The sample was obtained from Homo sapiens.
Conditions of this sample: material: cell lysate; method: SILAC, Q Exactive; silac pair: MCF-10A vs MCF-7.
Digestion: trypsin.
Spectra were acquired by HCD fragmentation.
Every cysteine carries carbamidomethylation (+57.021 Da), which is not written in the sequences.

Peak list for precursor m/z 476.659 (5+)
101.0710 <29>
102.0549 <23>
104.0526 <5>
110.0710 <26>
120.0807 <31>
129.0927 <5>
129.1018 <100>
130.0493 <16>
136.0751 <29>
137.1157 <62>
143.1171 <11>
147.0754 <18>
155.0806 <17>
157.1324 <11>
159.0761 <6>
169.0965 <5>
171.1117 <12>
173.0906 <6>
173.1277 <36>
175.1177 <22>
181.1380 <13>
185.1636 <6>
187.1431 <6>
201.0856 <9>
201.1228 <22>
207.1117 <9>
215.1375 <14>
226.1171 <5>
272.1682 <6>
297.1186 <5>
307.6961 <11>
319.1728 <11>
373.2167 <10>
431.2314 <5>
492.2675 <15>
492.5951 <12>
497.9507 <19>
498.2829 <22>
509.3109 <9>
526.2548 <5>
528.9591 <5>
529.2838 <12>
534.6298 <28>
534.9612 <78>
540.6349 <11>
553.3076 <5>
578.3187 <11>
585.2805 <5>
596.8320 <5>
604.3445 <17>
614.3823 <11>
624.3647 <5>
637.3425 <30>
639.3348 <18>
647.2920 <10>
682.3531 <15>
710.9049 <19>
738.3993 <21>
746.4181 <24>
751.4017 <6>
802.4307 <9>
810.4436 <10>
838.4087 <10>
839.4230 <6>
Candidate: NKSTESLQANVQRLKEYRSK (confidence 90%)
Modified residues: none; Formula: C100H171N33O34; Calculated monoisotopic mass: 2378.2666 Da; Explained intensity: 34%; Bonds covered: 9 of 19; Protein's organism: Homo sapiens; Order not fixed by the main ion series: N1-T4, E5-S6, N10-V11, Q12-L14, Y17-K20
Annotated peaks:
101.0710 <29> (Imm-Q)
102.0549 <23> (Imm-E)
104.0526 <5> (n/a)
110.0710 <26> (n/a)
120.0807 <31> (n/a)
129.0927 <5> (n/a)
129.1018 <100> (y_1-H2O)
130.0493 <16> (n/a)
136.0751 <29> (Imm-Y)
137.1157 <62> (n/a)
143.1171 <11> (n/a)
147.0754 <18> (n/a)
155.0806 <17> (n/a)
157.1324 <11> (n/a)
159.0761 <6> (n/a)
169.0965 <5> (n/a)
171.1117 <12> (n/a)
173.0906 <6> (n/a)
173.1277 <36> (n/a)
175.1177 <22> (n/a)
181.1380 <13> (n/a)
185.1636 <6> (n/a)
187.1431 <6> (n/a)
201.0856 <9> (n/a)
201.1228 <22> (n/a)
207.1117 <9> (b_4-H2O^2)
215.1375 <14> (n/a)
226.1171 <5> (b_2-NH3)
272.1682 <6> (n/a)
297.1186 <5> (n/a)
307.6961 <11> (n/a)
319.1728 <11> (n/a)
373.2167 <10> (y_3-NH3)
431.2314 <5> (b_4)
492.2675 <15> (n/a)
492.5951 <12> (n/a)
497.9507 <19> (y_12^3)
498.2829 <22> (y_12^3 M+1)
509.3109 <9> (n/a)
526.2548 <5> (n/a)
528.9591 <5> (n/a)
529.2838 <12> (n/a)
534.6298 <28> (n/a)
534.9612 <78> (n/a)
540.6349 <11> (y_13^3)
553.3076 <5> (y_4)
578.3187 <11> (n/a)
585.2805 <5> (n/a)
596.8320 <5> (n/a)
604.3445 <17> (y_9^2)
614.3823 <11> (n/a)
624.3647 <5> (n/a)
637.3425 <30> (n/a)
639.3348 <18> (n/a)
647.2920 <10> (b_6)
682.3531 <15> (y_5)
710.9049 <19> (y_11^2)
738.3993 <21> (n/a)
746.4181 <24> (y_12^2)
751.4017 <6> (n/a)
802.4307 <9> (n/a)
810.4436 <10> (y_6)
838.4087 <10> (n/a)
839.4230 <6> (n/a)